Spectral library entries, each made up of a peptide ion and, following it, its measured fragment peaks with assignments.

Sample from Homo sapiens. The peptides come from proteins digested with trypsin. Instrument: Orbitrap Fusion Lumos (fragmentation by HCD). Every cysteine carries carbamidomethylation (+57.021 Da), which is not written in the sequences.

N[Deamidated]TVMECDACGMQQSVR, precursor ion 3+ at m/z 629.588
133.043	259	C(cam) immonium
171.077	98	?
175.119	267	y1
181.061	97	?
189.087	72	a2
199.072	145	b2-H2O
201.124	76	int. TV
217.082	568	b2
245.077	898	?
261.091	98	int. ME
274.188	99	y2
276.065	113	int. CD
297.156	137	?
298.140	267	b3-H2O
300.167	103	y5-H2O++
316.151	162	b3
347.102	119	int. CDA
358.161	147	?
361.220	357	y3
387.097	131	?
426.199	224	?
427.178	74	?
447.191	113	b4
472.251	82	y4-NH3
489.279	536	y4
536.149	122	int. MECD
539.284	113	?
576.235	119	b5
600.311	246	y5-NH3
617.338	908	y5
685.389	999	?
748.379	246	y6
788.374	144	y7-NH3
796.423	139	?
805.400	996	y7
851.293	174	b7
900.481	461	?
965.431	416	y8
1013.565	82	?
1036.469	99	y9
Assignment confidence: confident